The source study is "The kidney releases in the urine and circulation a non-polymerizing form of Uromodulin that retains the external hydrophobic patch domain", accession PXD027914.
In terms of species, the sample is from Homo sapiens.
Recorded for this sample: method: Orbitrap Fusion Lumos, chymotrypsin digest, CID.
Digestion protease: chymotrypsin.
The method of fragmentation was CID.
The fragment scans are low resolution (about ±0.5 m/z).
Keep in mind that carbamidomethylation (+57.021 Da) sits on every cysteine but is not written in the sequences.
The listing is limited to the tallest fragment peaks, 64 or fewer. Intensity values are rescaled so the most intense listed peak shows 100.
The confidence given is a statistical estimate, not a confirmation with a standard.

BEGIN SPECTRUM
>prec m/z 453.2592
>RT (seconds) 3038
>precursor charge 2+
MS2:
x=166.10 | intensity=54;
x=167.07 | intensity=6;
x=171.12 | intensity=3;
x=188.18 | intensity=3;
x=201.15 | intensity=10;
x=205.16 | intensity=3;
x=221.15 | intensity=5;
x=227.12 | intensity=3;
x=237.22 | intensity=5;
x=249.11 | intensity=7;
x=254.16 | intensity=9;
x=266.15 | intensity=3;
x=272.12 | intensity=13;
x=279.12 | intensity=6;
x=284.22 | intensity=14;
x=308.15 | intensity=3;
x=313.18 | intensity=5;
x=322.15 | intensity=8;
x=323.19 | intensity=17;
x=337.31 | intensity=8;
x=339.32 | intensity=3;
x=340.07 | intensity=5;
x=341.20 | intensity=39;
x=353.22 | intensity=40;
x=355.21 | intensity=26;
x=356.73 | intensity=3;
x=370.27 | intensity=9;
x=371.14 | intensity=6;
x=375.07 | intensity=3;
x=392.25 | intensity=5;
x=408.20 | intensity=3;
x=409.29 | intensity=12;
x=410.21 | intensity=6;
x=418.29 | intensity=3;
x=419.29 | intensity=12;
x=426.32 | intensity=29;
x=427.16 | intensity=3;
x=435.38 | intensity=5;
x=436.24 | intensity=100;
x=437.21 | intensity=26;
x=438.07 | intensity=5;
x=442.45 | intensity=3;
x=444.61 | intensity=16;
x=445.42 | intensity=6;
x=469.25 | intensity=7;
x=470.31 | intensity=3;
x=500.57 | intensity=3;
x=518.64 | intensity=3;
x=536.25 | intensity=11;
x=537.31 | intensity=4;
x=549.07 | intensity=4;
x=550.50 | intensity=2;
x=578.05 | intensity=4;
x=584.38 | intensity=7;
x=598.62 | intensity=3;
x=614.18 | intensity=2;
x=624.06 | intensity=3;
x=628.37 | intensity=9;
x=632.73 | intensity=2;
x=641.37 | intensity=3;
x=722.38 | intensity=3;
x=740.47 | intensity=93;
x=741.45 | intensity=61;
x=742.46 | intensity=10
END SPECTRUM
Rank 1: KLQVDGVF [high]
Matched intensity: 36%
Bonds covered: 5 of 7
Source protein: IgGFc-binding protein (FCGBP, Q9Y6R7)
Neutral mass: 904.504 Da
Identified fragments: 166.10 = y1, 322.15 = y3, 353.22 = b3-NH3, 370.27 = b3, 419.29 = y4-H2O, 437.21 = y4, 438.07 = y4 isotope, 469.25 = b4, 470.31 = b4 isotope, 536.25 = y5, 537.31 = y5 isotope, 584.38 = b5, 641.37 = b6, 722.38 = b7-H2O, 740.47 = b7